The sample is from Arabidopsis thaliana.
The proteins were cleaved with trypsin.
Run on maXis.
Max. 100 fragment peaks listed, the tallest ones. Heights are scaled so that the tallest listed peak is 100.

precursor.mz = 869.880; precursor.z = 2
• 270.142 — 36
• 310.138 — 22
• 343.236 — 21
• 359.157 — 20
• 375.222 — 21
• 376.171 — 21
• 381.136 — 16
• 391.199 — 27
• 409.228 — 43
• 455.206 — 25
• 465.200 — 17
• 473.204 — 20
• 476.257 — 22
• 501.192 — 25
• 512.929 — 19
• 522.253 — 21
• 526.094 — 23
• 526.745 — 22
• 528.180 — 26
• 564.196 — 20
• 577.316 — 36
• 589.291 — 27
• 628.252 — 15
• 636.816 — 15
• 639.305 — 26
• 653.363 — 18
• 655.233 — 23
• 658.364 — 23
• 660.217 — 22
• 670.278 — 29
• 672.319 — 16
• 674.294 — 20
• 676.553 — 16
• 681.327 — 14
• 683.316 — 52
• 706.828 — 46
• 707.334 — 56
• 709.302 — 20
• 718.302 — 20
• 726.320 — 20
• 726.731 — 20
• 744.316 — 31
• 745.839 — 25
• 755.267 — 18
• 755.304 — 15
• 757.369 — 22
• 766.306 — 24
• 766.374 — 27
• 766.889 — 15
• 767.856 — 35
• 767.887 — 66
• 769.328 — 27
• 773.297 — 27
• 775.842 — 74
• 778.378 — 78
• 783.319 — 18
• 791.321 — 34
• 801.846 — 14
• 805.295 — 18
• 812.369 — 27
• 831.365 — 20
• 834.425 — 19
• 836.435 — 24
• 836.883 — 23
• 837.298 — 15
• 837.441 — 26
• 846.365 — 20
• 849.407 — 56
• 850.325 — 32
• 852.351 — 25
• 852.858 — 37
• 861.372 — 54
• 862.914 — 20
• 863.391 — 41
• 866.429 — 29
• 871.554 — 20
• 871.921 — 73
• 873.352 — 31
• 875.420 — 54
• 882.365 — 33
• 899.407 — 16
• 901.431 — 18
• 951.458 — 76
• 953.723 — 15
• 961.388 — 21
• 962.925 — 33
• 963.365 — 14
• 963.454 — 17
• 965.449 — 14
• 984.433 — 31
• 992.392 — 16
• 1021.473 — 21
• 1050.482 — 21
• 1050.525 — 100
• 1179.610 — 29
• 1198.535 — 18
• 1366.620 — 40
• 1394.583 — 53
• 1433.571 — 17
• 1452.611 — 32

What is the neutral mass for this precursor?
1737.745 Da, the result of (m/z minus 1.00728) times 2.

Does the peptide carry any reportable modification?
Yes, it is modified: oxidation on M16.

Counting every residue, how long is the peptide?
Number of residues: 18.

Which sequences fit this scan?
TSVGGGDDSNAANADM[+15.9949]IK
Probability correct: 99%

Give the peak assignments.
{"522.253": "y4", "707.334": "y6", "778.378": "y7", "849.407": "y8", "963.454": "y9", "1050.482": "y10", "1394.583": "y14", "726.320": "y15^2", "775.842": "y16^2", "961.388": "b11", "343.236": "y3-CH4SO", "1433.571": "y15-H2O", "270.142": "b3-H2O", "861.372": "parent-NH3^2"}

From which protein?
SAP domain-containing protein (C24_LOCUS20727, A0A5S9Y107), residues 284 to 301; number of other genes with the same peptide: 3.

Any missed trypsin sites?
None were missed.

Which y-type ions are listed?
y4, y6, y7, y8, y9, y10, y14, y15 and y16.

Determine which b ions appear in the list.
b11.